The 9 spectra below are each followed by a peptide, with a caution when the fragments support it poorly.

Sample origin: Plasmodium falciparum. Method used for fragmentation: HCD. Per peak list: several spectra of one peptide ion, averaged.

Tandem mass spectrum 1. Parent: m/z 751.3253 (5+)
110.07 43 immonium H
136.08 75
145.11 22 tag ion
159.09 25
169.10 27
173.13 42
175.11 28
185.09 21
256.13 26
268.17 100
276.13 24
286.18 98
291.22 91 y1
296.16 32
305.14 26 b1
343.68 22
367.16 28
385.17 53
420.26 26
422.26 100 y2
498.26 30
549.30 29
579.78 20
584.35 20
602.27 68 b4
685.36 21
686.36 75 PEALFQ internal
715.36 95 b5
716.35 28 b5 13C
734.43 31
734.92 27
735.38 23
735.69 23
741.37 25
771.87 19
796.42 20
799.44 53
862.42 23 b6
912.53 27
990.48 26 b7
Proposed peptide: [+144.1021]-C[+57.0215]PEALFQPC[+57.0215]FLGMES[+79.9663]C[+57.0215]GIHETTFNS[+79.9663]IMK[+144.1021]
Assignment confidence: doubtful
Alternatives: [+144.1021]-C[+57.0215]PEALFQPC[+57.0215]FLGMESC[+57.0215]GIHET[+79.9663]TFNS[+79.9663]IMK[+144.1021], doubtful; [+144.1021]-C[+57.0215]PEALFQPC[+57.0215]FLGMESC[+57.0215]GIHETT[+79.9663]FNS[+79.9663]IMK[+144.1021], doubtful
These differ only in where the modification sits.

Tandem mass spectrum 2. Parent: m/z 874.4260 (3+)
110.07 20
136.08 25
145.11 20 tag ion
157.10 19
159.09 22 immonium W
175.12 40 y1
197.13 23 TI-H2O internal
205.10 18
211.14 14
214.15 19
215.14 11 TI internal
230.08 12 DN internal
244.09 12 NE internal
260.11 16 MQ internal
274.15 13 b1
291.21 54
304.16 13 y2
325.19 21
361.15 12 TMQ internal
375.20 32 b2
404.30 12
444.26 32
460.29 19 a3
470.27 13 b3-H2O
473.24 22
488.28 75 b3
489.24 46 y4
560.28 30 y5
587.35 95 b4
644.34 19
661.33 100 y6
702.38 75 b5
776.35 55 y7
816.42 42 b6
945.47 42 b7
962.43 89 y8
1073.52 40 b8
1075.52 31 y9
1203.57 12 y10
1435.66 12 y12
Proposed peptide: [+144.1021]-ETIVDNEQITMQIWDTAGQER
Assignment confidence: confident
PTMs: an iTRAQ 4-plex tag on the N-terminus | Intensity explained: 78% | Bonds covered: 18 of 20

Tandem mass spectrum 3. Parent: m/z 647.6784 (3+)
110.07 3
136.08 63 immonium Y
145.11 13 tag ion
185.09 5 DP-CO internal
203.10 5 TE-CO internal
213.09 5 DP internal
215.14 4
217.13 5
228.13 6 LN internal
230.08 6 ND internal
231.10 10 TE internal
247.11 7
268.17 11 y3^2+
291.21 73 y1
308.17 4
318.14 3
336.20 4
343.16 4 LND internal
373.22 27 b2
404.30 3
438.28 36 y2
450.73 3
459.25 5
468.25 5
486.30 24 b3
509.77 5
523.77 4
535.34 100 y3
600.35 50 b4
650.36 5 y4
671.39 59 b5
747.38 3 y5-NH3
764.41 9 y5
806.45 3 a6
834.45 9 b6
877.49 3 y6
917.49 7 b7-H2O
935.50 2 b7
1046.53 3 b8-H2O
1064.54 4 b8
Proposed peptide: [+144.1021]-EVLNAYTELNDPFK[+144.1021]
Assignment confidence: confident
PTMs: an iTRAQ 4-plex tag on the N-terminus and an iTRAQ 4-plex tag on K14 | Intensity explained: 91% | Bonds covered: 12 of 13

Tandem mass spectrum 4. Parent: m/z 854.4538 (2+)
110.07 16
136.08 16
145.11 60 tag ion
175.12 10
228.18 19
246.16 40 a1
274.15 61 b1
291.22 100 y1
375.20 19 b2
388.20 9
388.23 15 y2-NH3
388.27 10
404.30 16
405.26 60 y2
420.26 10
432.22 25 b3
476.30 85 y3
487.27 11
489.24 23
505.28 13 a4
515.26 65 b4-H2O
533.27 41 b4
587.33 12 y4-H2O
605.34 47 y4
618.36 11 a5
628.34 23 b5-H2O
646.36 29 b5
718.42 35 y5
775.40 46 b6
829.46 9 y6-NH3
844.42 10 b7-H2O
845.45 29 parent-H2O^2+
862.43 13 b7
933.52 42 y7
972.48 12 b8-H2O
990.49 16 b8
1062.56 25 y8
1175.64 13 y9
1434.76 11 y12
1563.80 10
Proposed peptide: [+144.1021]-ETGTLESQLEANK[+144.1021]
Assignment confidence: confident
PTMs: an iTRAQ 4-plex tag on the N-terminus and an iTRAQ 4-plex tag on K13 | Intensity explained: 87% | Bonds covered: 12 of 12

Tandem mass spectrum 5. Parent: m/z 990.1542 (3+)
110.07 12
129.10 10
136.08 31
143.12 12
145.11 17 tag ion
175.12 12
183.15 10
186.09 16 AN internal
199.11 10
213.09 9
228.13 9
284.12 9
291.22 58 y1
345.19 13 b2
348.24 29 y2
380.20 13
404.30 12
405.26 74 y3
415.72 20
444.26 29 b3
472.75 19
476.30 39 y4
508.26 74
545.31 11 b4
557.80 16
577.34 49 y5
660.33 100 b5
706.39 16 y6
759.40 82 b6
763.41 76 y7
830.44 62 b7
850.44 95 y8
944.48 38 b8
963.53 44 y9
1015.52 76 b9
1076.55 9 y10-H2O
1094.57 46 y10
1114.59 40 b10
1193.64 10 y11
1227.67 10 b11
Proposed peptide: [+144.1021]-AEVTDVANAVLDGTDC[+57.0215]VMLSGETAGGK[+144.1021]
Assignment confidence: confident
PTMs: an iTRAQ 4-plex tag on the N-terminus, carbamidomethylation on C16 and an iTRAQ 4-plex tag on K27 | Intensity explained: 79% | Bonds covered: 21 of 26

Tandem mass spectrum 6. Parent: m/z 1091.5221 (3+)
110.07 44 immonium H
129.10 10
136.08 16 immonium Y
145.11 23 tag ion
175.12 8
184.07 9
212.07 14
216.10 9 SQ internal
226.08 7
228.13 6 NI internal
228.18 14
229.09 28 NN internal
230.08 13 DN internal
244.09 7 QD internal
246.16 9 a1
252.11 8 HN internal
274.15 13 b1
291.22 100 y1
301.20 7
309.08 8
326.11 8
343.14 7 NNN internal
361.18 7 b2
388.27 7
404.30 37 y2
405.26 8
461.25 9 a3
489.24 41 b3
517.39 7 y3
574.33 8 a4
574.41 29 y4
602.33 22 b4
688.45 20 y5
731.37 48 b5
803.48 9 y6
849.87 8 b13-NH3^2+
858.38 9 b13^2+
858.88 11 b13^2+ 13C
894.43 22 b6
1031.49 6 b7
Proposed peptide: [+144.1021]-ESQIEYHNNNNNNINNGNNQDNGLIK[+144.1021]
Assignment confidence: confident
PTMs: an iTRAQ 4-plex tag on the N-terminus and an iTRAQ 4-plex tag on K26 | Intensity explained: 85% | Bonds covered: 14 of 25

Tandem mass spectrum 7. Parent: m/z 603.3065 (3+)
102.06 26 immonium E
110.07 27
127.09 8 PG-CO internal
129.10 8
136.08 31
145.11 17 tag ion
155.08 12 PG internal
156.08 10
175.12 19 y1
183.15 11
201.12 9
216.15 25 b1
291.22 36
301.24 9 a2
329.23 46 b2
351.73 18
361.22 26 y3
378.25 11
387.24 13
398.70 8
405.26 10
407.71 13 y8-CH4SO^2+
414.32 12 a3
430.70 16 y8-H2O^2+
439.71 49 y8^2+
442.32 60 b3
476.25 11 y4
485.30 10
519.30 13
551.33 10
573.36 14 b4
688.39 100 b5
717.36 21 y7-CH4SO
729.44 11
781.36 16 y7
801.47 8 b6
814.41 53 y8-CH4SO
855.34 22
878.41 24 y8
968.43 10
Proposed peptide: [+144.1021]-AILMDLEPGTM[+15.9949]DSVR
Assignment confidence: confident
PTMs: an iTRAQ 4-plex tag on the N-terminus and oxidation on M11 | Intensity explained: 69% | Bonds covered: 11 of 14

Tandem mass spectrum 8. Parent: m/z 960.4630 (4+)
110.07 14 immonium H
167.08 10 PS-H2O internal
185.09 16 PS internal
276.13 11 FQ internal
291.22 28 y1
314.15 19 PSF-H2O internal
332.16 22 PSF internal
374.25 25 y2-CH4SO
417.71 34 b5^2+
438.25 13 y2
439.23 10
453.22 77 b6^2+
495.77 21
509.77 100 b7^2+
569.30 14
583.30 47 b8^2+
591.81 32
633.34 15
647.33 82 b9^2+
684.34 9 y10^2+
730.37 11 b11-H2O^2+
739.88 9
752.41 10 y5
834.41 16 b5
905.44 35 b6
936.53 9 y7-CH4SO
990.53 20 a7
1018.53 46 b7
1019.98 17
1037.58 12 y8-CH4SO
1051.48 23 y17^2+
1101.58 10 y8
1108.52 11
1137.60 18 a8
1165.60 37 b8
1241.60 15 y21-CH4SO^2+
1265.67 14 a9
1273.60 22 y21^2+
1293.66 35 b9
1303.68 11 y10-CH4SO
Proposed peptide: [+144.1021]-FRC[+57.0215]PEALFQPSFLGMESC[+57.0215]GIHETTFNSIM[+15.9949]K[+144.1021]
Assignment confidence: fairly confident
PTMs: an iTRAQ 4-plex tag on the N-terminus, carbamidomethylation on C3, carbamidomethylation on C18, oxidation on M29 and an iTRAQ 4-plex tag on K30 | Intensity explained: 87% | Bonds covered: 11 of 29

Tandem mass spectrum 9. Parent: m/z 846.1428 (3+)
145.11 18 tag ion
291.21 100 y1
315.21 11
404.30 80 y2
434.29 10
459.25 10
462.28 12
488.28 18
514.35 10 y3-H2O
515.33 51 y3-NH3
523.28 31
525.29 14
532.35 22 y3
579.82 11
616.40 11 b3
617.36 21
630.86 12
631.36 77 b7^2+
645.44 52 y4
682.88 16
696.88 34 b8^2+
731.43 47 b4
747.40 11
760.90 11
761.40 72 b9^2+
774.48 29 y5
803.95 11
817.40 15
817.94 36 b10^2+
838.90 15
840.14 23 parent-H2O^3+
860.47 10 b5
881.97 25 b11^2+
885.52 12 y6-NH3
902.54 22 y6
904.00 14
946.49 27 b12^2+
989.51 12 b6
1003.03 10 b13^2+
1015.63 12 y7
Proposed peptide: [+144.1021]-AQK[+144.1021]DEEK[+144.1021]MEIQEIQLK[+144.1021]
Assignment confidence: confident
PTMs: an iTRAQ 4-plex tag on the N-terminus, an iTRAQ 4-plex tag on K3, an iTRAQ 4-plex tag on K7 and an iTRAQ 4-plex tag on K16 | Intensity explained: 77% | Bonds covered: 13 of 15